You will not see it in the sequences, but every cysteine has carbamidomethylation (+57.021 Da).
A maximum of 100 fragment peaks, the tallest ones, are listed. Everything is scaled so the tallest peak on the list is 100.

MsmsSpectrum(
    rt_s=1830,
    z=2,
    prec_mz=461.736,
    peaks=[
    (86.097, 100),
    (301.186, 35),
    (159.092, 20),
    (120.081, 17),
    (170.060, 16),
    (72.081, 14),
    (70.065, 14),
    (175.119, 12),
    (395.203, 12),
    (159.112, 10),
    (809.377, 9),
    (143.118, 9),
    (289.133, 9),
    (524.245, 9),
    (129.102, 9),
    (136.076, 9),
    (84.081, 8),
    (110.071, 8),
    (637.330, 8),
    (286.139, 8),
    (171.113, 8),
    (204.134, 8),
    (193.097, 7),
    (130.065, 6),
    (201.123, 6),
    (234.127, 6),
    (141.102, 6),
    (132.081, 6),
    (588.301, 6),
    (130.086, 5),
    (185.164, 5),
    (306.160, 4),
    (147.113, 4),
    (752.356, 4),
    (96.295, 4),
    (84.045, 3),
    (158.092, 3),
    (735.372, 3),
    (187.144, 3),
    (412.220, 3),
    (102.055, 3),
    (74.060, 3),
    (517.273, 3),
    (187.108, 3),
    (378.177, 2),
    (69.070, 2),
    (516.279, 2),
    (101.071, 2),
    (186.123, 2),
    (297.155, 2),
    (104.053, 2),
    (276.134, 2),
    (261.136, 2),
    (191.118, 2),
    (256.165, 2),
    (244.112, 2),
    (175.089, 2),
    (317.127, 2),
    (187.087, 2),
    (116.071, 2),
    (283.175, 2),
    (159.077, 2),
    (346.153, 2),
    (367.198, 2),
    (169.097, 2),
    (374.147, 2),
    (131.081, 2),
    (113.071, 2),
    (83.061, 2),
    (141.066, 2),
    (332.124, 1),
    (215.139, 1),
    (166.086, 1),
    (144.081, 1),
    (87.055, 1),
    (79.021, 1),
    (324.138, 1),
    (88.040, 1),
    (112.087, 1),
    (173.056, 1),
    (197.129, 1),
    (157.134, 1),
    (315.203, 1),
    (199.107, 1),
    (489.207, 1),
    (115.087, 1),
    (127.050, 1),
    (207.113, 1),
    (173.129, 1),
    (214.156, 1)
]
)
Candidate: no reliable match

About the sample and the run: organism=Escherichia coli. Digestion enzyme: trypsin. MS2 spectra: HCD, acquired on Q Exactive.